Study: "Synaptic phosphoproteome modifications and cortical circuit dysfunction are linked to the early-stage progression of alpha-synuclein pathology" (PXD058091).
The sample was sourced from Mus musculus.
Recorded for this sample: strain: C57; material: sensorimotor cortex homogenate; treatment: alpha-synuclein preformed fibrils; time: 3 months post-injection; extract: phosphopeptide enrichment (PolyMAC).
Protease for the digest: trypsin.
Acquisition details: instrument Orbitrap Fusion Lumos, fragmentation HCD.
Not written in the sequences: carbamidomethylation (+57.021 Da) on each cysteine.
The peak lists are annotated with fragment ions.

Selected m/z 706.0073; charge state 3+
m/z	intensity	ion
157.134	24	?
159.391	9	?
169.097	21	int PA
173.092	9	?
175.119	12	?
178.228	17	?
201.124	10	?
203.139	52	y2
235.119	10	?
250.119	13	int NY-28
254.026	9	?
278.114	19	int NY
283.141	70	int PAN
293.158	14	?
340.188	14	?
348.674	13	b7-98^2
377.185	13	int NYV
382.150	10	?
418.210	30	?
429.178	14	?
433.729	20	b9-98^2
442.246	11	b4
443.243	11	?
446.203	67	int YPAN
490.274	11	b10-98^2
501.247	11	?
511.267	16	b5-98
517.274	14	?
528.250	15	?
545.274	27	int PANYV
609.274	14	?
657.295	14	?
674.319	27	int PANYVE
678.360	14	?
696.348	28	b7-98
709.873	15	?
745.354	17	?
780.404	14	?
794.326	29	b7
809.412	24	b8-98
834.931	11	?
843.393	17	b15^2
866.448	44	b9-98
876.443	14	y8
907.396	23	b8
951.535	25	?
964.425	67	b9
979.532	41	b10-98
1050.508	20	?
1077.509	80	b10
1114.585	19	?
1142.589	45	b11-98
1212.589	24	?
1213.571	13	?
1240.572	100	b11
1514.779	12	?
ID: GRLDS(+79.97)GQLGLYPANYVEAI [confident, 99%]
Formula: C91H143N24O32P
Matched intensity: 67%
Bonds covered: 8 of 18
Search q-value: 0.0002
Protein match: Protein kinase C and casein kinase substrate in neurons protein 1 (Pacsin1, Q61644)
Observed mass: 2115.000 Da